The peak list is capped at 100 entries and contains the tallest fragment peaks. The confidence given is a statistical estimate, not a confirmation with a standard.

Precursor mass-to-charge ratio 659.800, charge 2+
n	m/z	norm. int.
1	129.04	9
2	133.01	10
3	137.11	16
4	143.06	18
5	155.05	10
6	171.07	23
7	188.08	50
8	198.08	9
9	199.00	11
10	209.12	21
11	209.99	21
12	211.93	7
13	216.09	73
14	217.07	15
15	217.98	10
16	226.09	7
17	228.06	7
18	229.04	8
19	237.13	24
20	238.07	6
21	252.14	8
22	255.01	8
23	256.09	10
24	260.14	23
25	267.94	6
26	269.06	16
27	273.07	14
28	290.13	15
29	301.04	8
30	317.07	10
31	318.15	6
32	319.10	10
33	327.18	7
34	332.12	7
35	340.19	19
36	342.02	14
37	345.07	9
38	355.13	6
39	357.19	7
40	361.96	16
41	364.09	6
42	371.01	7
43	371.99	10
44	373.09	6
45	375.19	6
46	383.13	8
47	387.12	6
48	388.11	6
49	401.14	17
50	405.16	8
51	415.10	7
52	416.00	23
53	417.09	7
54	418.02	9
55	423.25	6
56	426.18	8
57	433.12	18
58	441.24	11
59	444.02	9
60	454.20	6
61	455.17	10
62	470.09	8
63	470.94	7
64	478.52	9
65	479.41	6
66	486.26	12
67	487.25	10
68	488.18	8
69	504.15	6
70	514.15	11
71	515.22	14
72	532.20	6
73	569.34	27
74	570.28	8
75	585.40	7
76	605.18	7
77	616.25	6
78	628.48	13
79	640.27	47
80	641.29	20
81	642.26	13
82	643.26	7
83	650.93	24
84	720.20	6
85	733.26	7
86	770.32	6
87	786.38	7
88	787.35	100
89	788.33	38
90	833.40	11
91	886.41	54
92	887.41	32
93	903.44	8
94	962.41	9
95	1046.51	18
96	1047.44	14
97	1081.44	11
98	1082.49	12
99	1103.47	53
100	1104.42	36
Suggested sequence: NTGC[+57.0215]VFANDANK[+8.0142] - high, 99%
Elemental formula: C47[13C]6H83N15[15N]2O20S; Monoisotopic mass: 1317.5863 Da; Cleavages seen: 10 of 11; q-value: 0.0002; Source protein: 25S rRNA (cytosine(2870)-C(5))-methyltransferase (NOP2, P40991); Precursor neutral mass: 1317.585 Da
Assigned peaks:
y1+: 155.05
y2+: 269.06
y3+: 340.19
y4+: 455.17
y5+: 569.34
y6+: 640.27
y7+: 787.35
y8+: 886.41
y9+: 1046.51
y10+: 1103.47
b2+: 216.09
b3+: 273.07
b4+: 433.12
b5+: 532.20
y1-H2O+: 137.11
y2-NH3+: 252.14
y7-NH3+: 770.32
b2-H2O+: 198.08
b2-NH3+: 199.00
b3-H2O+: 255.01
b3-NH3+: 256.09
b4-H2O+: 415.10
b4-NH3+: 416.00
b5-H2O+: 514.15
b7-NH3+: 733.26
b9-NH3+: 962.41
a2+: 188.08
a4+: 405.16
a5+: 504.15
prec-H2O++: 650.93
b4-NH3+ iso1: 417.09
y5+ iso1: 570.28
y6+ iso1: 641.29
y7+ iso1: 788.33
y8+ iso1: 887.41
y9+ iso1: 1047.44
y10+ iso1: 1104.42

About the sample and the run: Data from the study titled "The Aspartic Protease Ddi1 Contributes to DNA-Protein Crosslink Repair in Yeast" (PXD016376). The origin of the sample is Saccharomyces cerevisiae. Recorded for this sample: material: chromatin fraction. Proteolytic enzyme: trypsin. Fragmentation: HCD; instrument: Orbitrap Fusion. Fragment masses are of low resolution, good to about 0.5 m/z.